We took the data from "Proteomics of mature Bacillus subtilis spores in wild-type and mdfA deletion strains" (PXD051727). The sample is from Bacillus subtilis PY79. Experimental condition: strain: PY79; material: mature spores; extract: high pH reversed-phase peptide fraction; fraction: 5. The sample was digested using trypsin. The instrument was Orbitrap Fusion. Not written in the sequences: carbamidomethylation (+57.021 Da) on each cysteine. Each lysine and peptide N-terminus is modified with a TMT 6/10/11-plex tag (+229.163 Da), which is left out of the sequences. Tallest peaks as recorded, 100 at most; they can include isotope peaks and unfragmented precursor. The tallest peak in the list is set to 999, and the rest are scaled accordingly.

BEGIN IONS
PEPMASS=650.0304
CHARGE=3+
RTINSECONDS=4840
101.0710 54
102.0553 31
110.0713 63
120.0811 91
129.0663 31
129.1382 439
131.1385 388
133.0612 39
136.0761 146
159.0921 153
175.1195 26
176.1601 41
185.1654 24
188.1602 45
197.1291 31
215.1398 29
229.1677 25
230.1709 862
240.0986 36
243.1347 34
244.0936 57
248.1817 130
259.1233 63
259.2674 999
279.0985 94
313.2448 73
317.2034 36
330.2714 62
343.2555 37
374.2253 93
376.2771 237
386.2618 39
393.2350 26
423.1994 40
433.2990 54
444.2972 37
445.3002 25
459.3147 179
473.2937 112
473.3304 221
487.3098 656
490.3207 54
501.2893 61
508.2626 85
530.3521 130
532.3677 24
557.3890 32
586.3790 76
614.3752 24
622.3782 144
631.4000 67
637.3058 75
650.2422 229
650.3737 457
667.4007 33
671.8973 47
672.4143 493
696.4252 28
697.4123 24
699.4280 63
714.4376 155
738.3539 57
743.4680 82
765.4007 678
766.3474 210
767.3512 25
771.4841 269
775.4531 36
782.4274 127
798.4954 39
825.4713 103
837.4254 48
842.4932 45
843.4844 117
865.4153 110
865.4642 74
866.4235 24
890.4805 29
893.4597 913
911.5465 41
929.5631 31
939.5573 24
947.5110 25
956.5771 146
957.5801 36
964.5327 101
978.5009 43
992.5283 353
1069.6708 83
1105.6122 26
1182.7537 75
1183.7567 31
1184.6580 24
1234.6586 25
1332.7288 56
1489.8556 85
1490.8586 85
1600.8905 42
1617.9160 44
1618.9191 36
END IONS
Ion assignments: {"230.1709": "tag ion", "672.4143": "b4", "129.1382": "tag reporter", "131.1385": "tag reporter", "771.4841": "b5", "376.2771": "y1", "473.3304": "y2", "159.0921": "immonium W", "530.3521": "y3", "631.4000": "y4", "343.2555": "b1", "775.4531": "y6", "557.3890": "b3", "890.4805": "y7", "614.3752": "y4-NH3", "939.5573": "b6-H2O"}
ID: LTLDVWTDGSTGPK
Confidence: confident
Other contenders: none
Modified residues: only the fixed ones
Theoretical neutral mass: 1947.0719 Da
Matched intensity: 27%
Bond coverage: 10 of 13
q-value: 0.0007
Precursor neutral mass: 1947.069 Da
Order taken from the database: T2-L3, W6-T7, G9-S10